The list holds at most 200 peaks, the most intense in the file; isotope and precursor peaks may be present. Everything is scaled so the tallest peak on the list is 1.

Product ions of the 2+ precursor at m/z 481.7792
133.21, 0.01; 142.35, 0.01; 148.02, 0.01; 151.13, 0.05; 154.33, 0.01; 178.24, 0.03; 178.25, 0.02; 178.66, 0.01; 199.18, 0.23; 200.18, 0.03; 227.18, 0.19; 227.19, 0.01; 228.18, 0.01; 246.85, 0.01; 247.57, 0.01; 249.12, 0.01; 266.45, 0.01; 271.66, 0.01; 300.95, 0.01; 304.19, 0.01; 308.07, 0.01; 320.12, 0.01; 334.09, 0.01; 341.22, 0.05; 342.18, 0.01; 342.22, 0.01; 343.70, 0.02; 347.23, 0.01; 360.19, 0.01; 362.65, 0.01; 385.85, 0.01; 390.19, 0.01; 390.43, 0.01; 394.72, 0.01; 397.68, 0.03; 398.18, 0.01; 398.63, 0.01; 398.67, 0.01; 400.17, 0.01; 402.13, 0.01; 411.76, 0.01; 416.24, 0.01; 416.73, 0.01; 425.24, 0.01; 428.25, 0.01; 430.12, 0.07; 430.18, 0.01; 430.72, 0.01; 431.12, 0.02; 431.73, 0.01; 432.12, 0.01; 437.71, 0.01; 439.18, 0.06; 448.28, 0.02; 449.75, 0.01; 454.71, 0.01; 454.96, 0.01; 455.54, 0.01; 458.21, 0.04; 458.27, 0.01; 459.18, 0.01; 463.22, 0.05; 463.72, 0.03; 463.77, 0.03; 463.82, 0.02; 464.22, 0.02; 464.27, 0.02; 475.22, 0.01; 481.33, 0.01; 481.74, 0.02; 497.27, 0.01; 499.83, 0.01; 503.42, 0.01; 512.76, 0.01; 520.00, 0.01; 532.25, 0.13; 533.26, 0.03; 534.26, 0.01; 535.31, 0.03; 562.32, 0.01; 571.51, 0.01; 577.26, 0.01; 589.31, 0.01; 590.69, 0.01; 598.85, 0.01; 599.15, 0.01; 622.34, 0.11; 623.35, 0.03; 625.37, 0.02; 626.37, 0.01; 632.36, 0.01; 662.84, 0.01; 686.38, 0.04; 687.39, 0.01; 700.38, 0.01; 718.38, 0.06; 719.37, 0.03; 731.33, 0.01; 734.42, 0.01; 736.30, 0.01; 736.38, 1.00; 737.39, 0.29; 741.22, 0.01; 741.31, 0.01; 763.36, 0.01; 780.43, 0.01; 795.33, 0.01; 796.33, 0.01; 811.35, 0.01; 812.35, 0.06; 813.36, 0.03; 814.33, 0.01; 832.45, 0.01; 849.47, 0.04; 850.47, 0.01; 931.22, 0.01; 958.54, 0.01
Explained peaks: y3 = 347.23, y4 = 448.28, y5 = 535.31, y6 = 622.34, y7 = 736.38, y8 = 849.47, y8^2 = 425.24, b2 = 227.18, b3 = 341.22, b4 = 428.25, y7-18 = 718.38, y8-18^2 = 416.24, y8-17^2 = 416.73, b5-18 = 497.27, a2 = 199.18, a2 isotope = 200.18, b2 isotope = 228.18, b3 isotope = 342.22, y6 isotope = 623.35, y7 isotope = 737.39, y8 isotope = 850.47
Sequence: IINSSTSIK, probability 99%
Molecular formula: C41H75N11O15 | Calculated mass: 961.5444 Da | Error: -0.6 ppm | Backbone bonds with an ion: 6 of 8 | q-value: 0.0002 | Observed mass: 961.544 Da | Order taken from the database: S7-K9

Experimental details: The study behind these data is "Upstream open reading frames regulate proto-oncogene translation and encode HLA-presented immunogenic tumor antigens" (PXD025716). The sample is from Homo sapiens. Conditions of this sample: material: CD34-enriched hematopoietic progenitor cells from mobilized blood; clinical group: benign (no hematological malignancy); extract: HLA class I peptides (W6/32 immunoaffinity); method: nano-LC-MS/MS, Orbitrap Fusion Lumos, CID, positive. Take into account that no protease digestion was applied to these peptides. Fragmentation type: CID.